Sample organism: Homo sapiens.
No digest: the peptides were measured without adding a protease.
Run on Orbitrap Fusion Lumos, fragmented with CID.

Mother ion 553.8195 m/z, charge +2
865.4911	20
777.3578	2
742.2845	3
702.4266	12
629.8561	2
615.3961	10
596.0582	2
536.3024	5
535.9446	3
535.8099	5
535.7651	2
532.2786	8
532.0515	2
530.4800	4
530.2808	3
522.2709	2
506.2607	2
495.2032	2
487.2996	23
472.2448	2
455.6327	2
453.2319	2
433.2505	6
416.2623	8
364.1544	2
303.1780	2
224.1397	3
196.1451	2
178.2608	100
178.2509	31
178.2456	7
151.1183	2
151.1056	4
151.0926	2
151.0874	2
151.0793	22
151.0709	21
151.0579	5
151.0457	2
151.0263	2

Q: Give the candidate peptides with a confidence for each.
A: {"QLYSKAIQR": "very high"}

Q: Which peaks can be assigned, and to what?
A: 224.1397 [b2-H2O]; 303.1780 [y2]; 416.2623 [y3]; 433.2505 [y7++]; 487.2996 [y4]; 615.3961 [y5]; 702.4266 [y6]; 865.4911 [y7]

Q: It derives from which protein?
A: F-box only protein 5 (FBXO5, Q9UKT4), residues 293 to 301.

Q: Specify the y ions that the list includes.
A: y2, y3, y4, y5, y6 and y7.